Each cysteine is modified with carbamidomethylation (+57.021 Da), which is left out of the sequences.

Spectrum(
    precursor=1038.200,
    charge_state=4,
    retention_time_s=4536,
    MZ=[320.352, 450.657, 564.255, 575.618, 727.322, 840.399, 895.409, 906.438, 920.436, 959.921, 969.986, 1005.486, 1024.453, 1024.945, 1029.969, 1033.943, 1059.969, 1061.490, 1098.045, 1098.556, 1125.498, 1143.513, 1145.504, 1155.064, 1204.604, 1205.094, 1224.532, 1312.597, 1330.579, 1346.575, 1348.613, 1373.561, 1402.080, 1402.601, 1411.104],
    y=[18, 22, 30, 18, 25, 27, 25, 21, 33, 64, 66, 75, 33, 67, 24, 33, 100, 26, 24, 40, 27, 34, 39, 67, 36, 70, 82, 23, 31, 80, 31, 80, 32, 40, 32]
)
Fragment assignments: 727.32 = b6+, 840.40 = b7+, 895.41 = y15++, 959.92 = y16++, 1024.45 = y17++, 1059.97 = y18++, 1125.50 = b10-H2O+, 1143.51 = b10+, 1224.53 = y21++, 1346.58 = y23++, 1402.08 = y24-NH3++
Call: HCTTINIDSTWQDESNQAEEPLNIDRECNEGSTER via the M+1 peak [0.80]; else HCTTINIDSTWQ(deam)DESNQAEEPLNIDRECNEGSTER [0.10]
From protein: Ubiquitin carboxyl-terminal hydrolase 34 (USP34, Q70CQ2) | Position in protein: 84-118 | Organism: Homo sapiens

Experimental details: Sample organism: Homo sapiens. Conditions of this sample: strain: U2OS; extract: His10-SUMO-2 conjugate purification (denaturing). Proteins were cut into peptides with trypsin. Fragment ions were generated by HCD.